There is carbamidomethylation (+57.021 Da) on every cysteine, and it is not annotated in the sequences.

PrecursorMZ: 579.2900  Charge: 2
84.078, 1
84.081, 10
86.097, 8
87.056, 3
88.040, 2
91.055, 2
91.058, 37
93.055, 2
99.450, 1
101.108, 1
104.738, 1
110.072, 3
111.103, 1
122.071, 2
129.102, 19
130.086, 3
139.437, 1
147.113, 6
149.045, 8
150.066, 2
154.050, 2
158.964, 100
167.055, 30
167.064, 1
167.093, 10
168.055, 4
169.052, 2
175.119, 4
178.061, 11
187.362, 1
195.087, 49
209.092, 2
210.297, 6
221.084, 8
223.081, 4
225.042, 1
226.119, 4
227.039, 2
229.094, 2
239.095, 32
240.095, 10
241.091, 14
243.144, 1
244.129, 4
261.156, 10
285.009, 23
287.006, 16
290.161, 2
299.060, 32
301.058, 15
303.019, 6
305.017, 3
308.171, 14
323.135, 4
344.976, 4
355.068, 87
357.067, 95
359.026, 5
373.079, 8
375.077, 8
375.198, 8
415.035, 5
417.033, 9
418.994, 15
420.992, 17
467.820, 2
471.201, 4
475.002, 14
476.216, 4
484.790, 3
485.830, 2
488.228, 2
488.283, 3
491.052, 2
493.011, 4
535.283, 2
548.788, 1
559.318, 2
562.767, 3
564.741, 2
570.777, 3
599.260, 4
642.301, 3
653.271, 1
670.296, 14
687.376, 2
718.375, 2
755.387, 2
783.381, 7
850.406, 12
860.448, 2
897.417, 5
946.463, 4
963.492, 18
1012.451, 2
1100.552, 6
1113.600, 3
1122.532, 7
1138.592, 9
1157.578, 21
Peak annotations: 147.113: y1, 261.156: y2, 375.198: y3, 488.283: y4, 559.318: y5, 687.376: y6, 850.406: y7, 963.492: y8, 1100.552: y9, 195.087: b2, 308.171: b3, 471.201: b4, 599.260: b5, 670.296: b6, 783.381: b7, 897.417: b8, 129.102: y1-18, 130.086: y1-17, 243.144: y2-18, 244.129: y2-17, 946.463: y8-17, 290.161: b3-18, 653.271: b6-17, 167.093: a2, 642.301: a6, 755.387: a7, 570.777: precursor-17^2, 1157.578: precursor, 476.216: LM[+31.9898]QA internal, 84.081: imm K-17, 86.097: imm L/I, 87.056: imm N, 101.108: imm K, 110.072: imm H
ID: GHLM[+31.9898]QALNNK (confidence 0.90)
Mods: dioxidation on M4
Chemical formula: C47H80N16O16S
Calculated mass: 1156.5659 Da
Intensity explained: 27%
Cleavages seen: 9 of 9
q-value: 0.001
Observed mass: 1156.565 Da
Order not fixed by the main ion series: none

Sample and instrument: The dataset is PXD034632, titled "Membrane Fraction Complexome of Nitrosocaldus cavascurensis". The material is from Candidatus Nitrosocaldus cavascurensis. Experimental condition: material: cell membrane fraction; medium: freshwater medium with 1 mM ammonium chloride and 1 mM pyruvate; setting: bioreactor batch culture at 68 °C, pH 7.0; extract: n-dodecyl-beta-D-maltoside solubilized membrane proteins, blue-native PAGE gel bands. The digestion used trypsin. The instrument used was Q Exactive HF. Note that fragments of known charge are reported as if singly charged.